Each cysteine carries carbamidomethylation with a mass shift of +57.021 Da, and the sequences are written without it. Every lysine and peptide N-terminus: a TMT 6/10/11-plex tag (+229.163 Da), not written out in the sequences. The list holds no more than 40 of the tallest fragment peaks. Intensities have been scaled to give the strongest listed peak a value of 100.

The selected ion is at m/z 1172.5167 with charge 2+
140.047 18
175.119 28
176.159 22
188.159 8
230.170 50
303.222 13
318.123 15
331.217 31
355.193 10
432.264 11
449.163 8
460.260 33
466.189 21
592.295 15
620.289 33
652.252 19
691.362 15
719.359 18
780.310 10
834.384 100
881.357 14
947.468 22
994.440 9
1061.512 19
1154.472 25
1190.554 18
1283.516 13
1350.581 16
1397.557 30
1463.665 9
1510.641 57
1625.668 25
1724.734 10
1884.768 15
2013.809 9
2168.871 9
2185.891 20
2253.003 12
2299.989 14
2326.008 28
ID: TQ[+0.9840]CVDINECLTQGEMCR, probability 99%
Mods: deamidation on Q2 | Formula: C89[13C]4H155N26[15N]O35S4 | Monoisotopic mass: 2343.0166 Da | Cleavages seen: 14 of 16 | Protein: Uncharacterized protein (NEMVEDRAFT_v1g11770, A7SBY8) | Location: 262-278 | Protein's organism: Nematostella vectensis | Order not fixed by the main ion series: G13-E14, M15-C16
Matched peaks: 175.12 y1, 230.17 cleaved tag, 303.22 a1, 318.12 y2-NH3, 331.22 b1, 432.26 a2, 449.16 y3-NH3, 460.26 b2, 466.19 y3, 592.30 a3, 620.29 b3, 652.25 y5, 691.36 a4, 719.36 b4, 780.31 y6, 834.38 b5, 881.36 y7, 947.47 b6, 994.44 y8, 1061.51 b7, 1154.47 y9, 1190.55 b8, 1283.52 y10, 1350.58 b9, 1397.56 y11, 1463.67 b10, 1510.64 y12, 1625.67 y13, 1724.73 y14, 1884.77 y15, 2013.81 y16

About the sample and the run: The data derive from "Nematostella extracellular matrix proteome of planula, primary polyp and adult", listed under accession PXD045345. The sample originates from Nematostella vectensis. Enzyme used for proteolysis: trypsin. Spectra from Q Exactive.